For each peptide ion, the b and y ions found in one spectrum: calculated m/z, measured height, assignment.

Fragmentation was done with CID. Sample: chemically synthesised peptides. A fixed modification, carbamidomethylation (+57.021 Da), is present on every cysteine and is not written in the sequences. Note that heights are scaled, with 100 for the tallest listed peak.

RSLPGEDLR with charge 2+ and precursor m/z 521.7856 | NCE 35
    peak 175.119 / 10 <y1>
    peak 227.642 / 1 <b4 2+>
    peak 244.140 / 1 <b2>
    peak 288.203 / 100 <y2>
    peak 357.224 / 3 <b3>
    peak 400.219 / 2 <y7 2+>
    peak 403.230 / 4 <y3>
    peak 434.730 / 1 <b8 2+>
    peak 443.735 / 2 <y8 2+>
    peak 640.341 / 4 <b6>
    peak 686.347 / 3 <y6>
    peak 755.368 / 97 <b7>
    peak 868.452 / 3 <b8>
    peak 886.463 / 2 <y8>

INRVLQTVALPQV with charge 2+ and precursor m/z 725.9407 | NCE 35
    peak 228.134 / 1 <b2>
    peak 343.198 / 52 <y3>
    peak 456.282 / 8 <y4>
    peak 498.303 / 2 <b9 2+>
    peak 527.319 / 5 <y5>
    peak 554.846 / 2 <b10 2+>
    peak 596.388 / 3 <b5>
    peak 603.372 / 2 <b11 2+>
    peak 612.377 / 1 <y11 2+>
    peak 626.387 / 3 <y6>
    peak 667.401 / 9 <b12 2+>
    peak 669.399 / 1 <y12 2+>
    peak 825.494 / 2 <b7>
    peak 855.493 / 2 <y8>
    peak 924.562 / 15 <b8>
    peak 995.600 / 13 <b9>
    peak 1108.684 / 100 <b10>

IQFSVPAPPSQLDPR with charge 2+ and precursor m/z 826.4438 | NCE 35
    peak 272.172 / 6 <y2>
    peak 389.218 / 2 <b3>
    peak 539.288 / 2 <y10 2+>
    peak 575.319 / 17 <b5>
    peak 705.872 / 3 <y13 2+>
    peak 743.409 / 5 <b7>
    peak 909.479 / 17 <y8>
    peak 980.516 / 2 <y9>
    peak 1077.569 / 100 <y10>
    peak 1176.637 / 2 <y11>
    peak 1263.669 / 2 <y12>
    peak 1265.689 / 1 <b12>
    peak 1380.716 / 12 <b13>
    peak 1410.738 / 2 <y13>

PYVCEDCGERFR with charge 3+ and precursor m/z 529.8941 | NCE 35
    peak 175.119 / 1 <y1>
    peak 261.123 / 12 <b2>
    peak 322.187 / 1 <y2>
    peak 360.192 / 4 <b3>
    peak 412.695 / 35 <y6 2+>
    peak 470.209 / 6 <y7 2+>
    peak 478.288 / 3 <y3>
    peak 520.222 / 15 <b4>
    peak 607.331 / 1 <y4>
    peak 614.745 / 37 <y9 2+>
    peak 649.265 / 2 <b5>
    peak 664.353 / 100 <y5>
    peak 745.811 / 43 <y11 2+>
    peak 764.292 / 7 <b6>
    peak 824.383 / 2 <y6>

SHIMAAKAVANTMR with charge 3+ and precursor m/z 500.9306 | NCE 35
    peak 175.119 / 1 <y1>
    peak 225.098 / 29 <b2>
    peak 306.159 / 1 <y2>
    peak 338.182 / 18 <b3>
    peak 346.181 / 1 <y6 2+>
    peak 370.200 / 3 <b7 2+>
    peak 381.700 / 3 <y7 2+>
    peak 405.718 / 11 <b8 2+>
    peak 407.207 / 2 <y3>
    peak 445.747 / 5 <y8 2+>
    peak 455.252 / 9 <b9 2+>
    peak 469.223 / 6 <b4>
    peak 481.266 / 5 <y9 2+>
    peak 490.771 / 4 <b10 2+>
    peak 516.785 / 7 <y10 2+>
    peak 521.250 / 9 <y4>
    peak 540.260 / 3 <b5>
    peak 582.305 / 55 <y11 2+>
    peak 592.287 / 26 <y5>
    peak 598.316 / 2 <b12 2+>
    peak 611.297 / 14 <b6>
    peak 638.847 / 100 <y12 2+>
    peak 663.836 / 1 <b13 2+>
    peak 691.356 / 14 <y6>
    peak 707.376 / 1 <y13 2+>
    peak 739.392 / 5 <b7>
    peak 762.393 / 15 <y7>
    peak 810.429 / 1 <b8>